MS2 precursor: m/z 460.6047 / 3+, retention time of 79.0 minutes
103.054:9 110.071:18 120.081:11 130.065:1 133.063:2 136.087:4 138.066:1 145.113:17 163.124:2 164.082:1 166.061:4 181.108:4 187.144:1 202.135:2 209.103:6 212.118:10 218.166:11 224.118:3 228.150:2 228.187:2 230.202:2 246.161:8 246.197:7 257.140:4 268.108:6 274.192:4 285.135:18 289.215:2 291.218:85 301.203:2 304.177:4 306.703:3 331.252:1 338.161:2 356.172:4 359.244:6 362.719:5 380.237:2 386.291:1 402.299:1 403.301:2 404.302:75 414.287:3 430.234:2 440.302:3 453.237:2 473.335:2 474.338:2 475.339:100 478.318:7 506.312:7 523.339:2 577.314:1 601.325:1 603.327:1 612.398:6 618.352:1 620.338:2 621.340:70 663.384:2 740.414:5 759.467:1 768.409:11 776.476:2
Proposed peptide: [iTRAQ4plex]-TIFDFHAIK[iTRAQ4plex] (near certain, 99%)
Mods: an iTRAQ 4-plex tag on the N-terminus and an iTRAQ 4-plex tag on K9 | Formula: C61[13C]6H102N14[15N]2O15 | Monoisotopic mass: 1378.7853 Da | Explained intensity: 80% | Bond coverage: 8 of 8 | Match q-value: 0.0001 | Observed mass: 1378.792 Da | Order taken from the database: none
Explained peaks: 291.218 y1, 404.302 y2, 475.339 y3, 612.398 y4, 306.703 y4^2, 759.467 y5, 380.237 y5^2, 246.161 b1, 359.244 b2, 506.312 b3, 621.340 b4, 768.409 b5, 453.237 b6^2, 274.192 y1-NH3, 386.291 y2-H2O, 603.327 b4-H2O, 218.166 a1, 478.318 a3, 740.414 a5, 181.108 internal-HA-CO, 209.103 internal-HA, 257.140 internal-FH-CO, 285.135 internal-FH, 356.172 internal-FHA, 110.071 imm. H, 120.081 imm. F

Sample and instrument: Sample source (organism): Homo sapiens. Conditions of this sample: material: brain vessel tissue; groups in itraq mix: control and three intracranial aneurysm subgroups (pooled). Digestion: trypsin. How were the spectra acquired? On LTQ Orbitrap, using HCD.